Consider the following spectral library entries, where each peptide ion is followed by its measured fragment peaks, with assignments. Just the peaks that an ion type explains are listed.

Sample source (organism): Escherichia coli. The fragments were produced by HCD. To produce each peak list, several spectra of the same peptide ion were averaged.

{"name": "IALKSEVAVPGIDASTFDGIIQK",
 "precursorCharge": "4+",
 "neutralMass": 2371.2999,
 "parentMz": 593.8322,
 "mz": [185.129,242.150,257.161,258.144,275.171,383.192,388.255,454.231,558.361,673.388,731.385,741.453,812.488,820.456,911.555,921.504,1008.534,1194.598],
 "intensity": [19,14,15,25,25,71,32,23,42,63,31,30,100,40,57,18,18,14],
 "ann": ["b2","int. IQ","y2-H2O","y2-NH3","y2","int. PGID","y3","int. PGIDA","y5","y6","y14²⁺","b7","b8","y7","b9","y8","y9","y11"]}
Probability correct: 99%